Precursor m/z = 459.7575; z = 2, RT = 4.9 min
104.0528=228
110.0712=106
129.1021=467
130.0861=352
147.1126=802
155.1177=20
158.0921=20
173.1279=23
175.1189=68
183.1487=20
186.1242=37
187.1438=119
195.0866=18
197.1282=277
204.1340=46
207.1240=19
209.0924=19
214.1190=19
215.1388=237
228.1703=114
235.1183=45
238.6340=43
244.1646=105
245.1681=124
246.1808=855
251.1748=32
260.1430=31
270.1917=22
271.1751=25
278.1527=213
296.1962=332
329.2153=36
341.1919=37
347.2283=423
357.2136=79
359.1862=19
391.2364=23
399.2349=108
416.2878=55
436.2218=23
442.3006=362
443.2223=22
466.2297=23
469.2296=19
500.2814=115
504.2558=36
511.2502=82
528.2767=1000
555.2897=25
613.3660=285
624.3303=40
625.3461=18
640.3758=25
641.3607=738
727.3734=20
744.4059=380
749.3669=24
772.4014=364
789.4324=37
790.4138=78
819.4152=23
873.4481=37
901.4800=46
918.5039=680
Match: RLEELMK 60%; else RLEEIMK 30%; else RIEEIMK 10%
The sequence fits with Ile and with Leu.
Neutral mass: 917.500 Da
Peak assignments (top candidate):
104.0528: imm M
129.1021: y1-H2O
130.0861: y1-NH3
147.1126: y1
260.1430: y2-H2O
270.1917: b2
278.1527: y2
391.2364: y3
399.2349: b3
500.2814: a4
511.2502: b4-NH3
528.2767: b4
613.3660: a5
624.3303: b5-NH3
641.3607: b5
744.4059: a6
772.4014: b6
918.5039: p

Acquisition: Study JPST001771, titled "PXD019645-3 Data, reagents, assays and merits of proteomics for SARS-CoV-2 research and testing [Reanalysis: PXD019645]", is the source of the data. Experimental condition: material: cells. The peptides result from digestion with trypsin. Data were collected on Orbitrap Fusion Lumos.